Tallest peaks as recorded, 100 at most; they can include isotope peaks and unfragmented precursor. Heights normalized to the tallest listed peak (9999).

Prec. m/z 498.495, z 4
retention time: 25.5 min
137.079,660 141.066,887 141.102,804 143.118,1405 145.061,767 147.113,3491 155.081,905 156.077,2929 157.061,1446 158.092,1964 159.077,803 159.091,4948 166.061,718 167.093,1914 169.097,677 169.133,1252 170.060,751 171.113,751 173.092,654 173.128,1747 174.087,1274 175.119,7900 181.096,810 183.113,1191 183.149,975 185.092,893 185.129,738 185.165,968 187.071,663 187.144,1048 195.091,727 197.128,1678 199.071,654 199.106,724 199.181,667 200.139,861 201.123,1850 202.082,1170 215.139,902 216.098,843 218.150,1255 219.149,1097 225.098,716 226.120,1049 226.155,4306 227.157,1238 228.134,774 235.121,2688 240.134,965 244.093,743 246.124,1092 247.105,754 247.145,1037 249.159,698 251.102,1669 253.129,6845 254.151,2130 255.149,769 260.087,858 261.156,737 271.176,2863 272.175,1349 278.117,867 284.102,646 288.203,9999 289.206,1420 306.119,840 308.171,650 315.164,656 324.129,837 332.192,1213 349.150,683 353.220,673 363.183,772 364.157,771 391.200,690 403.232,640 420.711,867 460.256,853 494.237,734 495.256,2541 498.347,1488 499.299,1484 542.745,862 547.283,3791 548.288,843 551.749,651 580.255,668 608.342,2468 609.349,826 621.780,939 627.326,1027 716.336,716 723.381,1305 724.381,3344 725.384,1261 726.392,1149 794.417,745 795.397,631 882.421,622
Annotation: 175.119 (y1), 288.203 (y2), 403.232 (y3), 460.256 (y4), 547.283 (y5), 187.071 (b2), 324.129 (b3), 494.237 (b8 2+), 551.749 (b9 2+), 580.255 (b10 2+), 158.092 (y1-NH3), 271.176 (y2-NH3), 306.119 (b3-H2O), 420.711 (b7-H2O 2+), 542.745 (b9-H2O 2+), 621.780 (b11-H2O 2+), 159.077 (a2), 260.087 (int SGD), 308.171 (int GHL), 289.206 (y2 isotope), 548.288 (y5 isotope)
Proposed peptide: EGHLLH[Carbamidomethyl]NEDGTAISGDIR
How sure: 0.50
Alternative assignments: [Carbamidomethyl]-EGHLLHNEDGTAISGDIR - 0.10; another sequence or form - 0.40
Observed mass: 1989.951 Da

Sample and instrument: The proteins had been digested by trypsin. Peptides were fragmented with HCD.